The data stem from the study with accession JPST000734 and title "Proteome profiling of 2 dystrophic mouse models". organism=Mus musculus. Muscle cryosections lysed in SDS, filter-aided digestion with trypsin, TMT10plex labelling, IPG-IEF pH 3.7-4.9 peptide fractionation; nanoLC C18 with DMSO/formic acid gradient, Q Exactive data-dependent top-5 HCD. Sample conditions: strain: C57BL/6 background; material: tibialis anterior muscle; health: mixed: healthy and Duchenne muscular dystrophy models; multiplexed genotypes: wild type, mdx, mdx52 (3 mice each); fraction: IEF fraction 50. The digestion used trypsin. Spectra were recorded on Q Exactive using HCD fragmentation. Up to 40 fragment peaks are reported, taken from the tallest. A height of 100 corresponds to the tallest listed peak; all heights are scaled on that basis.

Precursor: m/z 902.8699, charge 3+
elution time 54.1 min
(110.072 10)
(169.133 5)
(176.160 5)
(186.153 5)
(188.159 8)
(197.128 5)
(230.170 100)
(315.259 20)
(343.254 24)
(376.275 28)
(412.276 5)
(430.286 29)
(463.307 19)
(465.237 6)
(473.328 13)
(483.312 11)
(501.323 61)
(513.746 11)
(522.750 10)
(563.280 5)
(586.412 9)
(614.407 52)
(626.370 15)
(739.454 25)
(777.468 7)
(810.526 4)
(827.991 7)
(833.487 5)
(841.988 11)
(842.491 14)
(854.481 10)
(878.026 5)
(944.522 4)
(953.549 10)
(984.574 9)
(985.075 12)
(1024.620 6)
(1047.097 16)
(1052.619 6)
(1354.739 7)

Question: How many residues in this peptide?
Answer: Length: 19 residues.

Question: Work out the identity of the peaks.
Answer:
y1+	376.28
y2+	463.31
y3+	626.37
y4+	739.45
y5+	854.48
y6+	953.55
y7+	1052.62
y10++	777.47
y11++	841.99
y15++	1047.10
b1+	343.25
b2+	430.29
b3+	501.32
b4+	614.41
b6+	810.53
b8+	1024.62
b12++	827.99
b15++	984.57
b2-H2O+	412.28
b3-H2O+	483.31
a1+	315.26
a3+	473.33
a4+	586.41
int. PV-CO	169.13
int. PV	197.13
cleaved tag	230.17
y11++ iso1	842.49
b15++ iso1	985.08

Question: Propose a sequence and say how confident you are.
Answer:
1. [+229.1629]-ISALPVVDESGK[+229.1629]VVDIYSK[+229.1629] [99%]